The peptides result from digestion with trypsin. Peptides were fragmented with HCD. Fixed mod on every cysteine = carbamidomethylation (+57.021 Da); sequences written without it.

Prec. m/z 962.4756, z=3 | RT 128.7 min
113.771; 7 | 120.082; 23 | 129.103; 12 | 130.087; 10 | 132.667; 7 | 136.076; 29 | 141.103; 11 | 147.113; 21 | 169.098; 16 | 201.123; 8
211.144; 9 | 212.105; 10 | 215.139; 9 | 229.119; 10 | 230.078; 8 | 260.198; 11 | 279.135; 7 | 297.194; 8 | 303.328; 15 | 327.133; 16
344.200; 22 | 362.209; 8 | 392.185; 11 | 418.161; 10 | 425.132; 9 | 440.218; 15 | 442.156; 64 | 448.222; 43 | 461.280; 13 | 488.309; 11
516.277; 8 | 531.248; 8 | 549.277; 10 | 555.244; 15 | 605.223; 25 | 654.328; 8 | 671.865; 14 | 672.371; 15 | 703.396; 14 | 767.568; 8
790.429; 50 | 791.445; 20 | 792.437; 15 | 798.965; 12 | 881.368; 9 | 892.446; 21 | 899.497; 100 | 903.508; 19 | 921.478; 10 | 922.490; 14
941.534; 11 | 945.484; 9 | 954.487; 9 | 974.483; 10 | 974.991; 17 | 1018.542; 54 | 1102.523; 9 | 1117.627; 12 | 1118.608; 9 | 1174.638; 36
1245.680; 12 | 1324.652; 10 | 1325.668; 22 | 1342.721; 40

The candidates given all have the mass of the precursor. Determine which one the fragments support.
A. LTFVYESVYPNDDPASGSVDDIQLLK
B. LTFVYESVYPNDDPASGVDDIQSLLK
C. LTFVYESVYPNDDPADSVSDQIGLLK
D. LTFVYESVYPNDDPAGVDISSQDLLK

D, sequence LTFVYESVYPNDDPAGVDISSQDLLK. Match counts for b and y ions: 10 for A, 10 for B, 10 for C and 16 for D.

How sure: 99%
Peak identities: 147.113 is y1; 260.198 is y2; 488.309 is y4; 703.396 is y6; 790.429 is y7; 903.508 is y8; 1018.542 is y9; 1117.627 is y10; 1174.638 is y11; 1245.680 is y12; 1342.721 is y13; 671.865 is y13(2+); 892.446 is y17(2+); 215.139 is b2; 362.209 is b3; 461.280 is b4; 129.103 is y1-H2O; 130.087 is y1-NH3; 344.200 is b3-H2O; 921.478 is b8-H2O; 141.103 is internal PA-CO; 169.098 is internal PA; 201.123 is internal IS; 212.105 is internal PN; 229.119 is internal DI; 230.078 is internal ND; 327.133 is internal PND; 392.185 is internal VYE; 418.161 is internal SSQD; 440.218 is internal PAGVD; 442.156 is internal PNDD; 120.082 is F immonium; 136.076 is Y immonium; 672.371 is y13(2+) iso1